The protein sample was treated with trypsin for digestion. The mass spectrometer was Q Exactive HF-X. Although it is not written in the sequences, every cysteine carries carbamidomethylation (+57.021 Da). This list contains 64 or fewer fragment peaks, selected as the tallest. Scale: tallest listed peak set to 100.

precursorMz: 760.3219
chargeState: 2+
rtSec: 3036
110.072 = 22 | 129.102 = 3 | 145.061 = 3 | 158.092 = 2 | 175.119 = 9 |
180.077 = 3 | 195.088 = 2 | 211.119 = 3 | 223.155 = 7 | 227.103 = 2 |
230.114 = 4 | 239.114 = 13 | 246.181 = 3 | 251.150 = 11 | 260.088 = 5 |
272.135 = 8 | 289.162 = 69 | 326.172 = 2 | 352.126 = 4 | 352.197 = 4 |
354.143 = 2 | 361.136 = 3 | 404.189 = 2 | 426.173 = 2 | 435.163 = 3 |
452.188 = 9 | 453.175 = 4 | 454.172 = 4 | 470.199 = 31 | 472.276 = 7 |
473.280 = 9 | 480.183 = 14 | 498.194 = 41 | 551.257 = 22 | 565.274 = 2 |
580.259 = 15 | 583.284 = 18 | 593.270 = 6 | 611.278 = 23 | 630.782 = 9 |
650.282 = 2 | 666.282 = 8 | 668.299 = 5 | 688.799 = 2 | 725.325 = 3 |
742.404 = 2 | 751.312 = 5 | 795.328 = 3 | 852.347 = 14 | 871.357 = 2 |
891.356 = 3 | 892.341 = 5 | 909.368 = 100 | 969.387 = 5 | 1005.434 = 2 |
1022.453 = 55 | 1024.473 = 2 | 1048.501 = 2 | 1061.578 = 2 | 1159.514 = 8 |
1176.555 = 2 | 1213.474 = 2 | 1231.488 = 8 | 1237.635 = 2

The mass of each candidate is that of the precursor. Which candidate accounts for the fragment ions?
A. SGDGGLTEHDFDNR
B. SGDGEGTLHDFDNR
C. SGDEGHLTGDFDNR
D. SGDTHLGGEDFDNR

Option D, SGDTHLGGEDFDNR. b and y ions matched in the spectrum: 10 for A, 10 for B, 10 for C and 21 for D.

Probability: 0.99
Fragment matches: 909.368 -> y(8), 289.162 -> y(2), 1022.453 -> y(9), 498.194 -> b(5), 470.199 -> a(5), 611.278 -> b(6), 110.072 -> imm. H, 551.257 -> y(4), 583.284 -> a(6), 580.259 -> y(10)^2, 852.347 -> y(7), 480.183 -> b(5)-H2O, 239.114 -> TH internal, 251.150 -> HL internal, 630.782 -> y(11)^2, 175.119 -> y(1), 666.282 -> y(5), 1159.514 -> y(10), 1231.488 -> b(12), 272.135 -> y(2)-NH3, 223.155 -> HL-CO internal, 593.270 -> b(6)-H2O, 260.088 -> b(3), 668.299 -> b(7), 892.341 -> y(8)-NH3, 751.312 -> p-H2O^2, 969.387 -> b(10), 352.197 -> THL internal, 361.136 -> b(4), 795.328 -> y(6), 725.325 -> b(8), 891.356 -> y(8)-H2O, 145.061 -> b(2), 211.119 -> TH-CO internal, 404.189 -> y(3), 1005.434 -> y(9)-NH3, 158.092 -> y(1)-NH3, 354.143 -> DTH internal, 650.282 -> b(7)-H2O, 1213.474 -> b(12)-H2O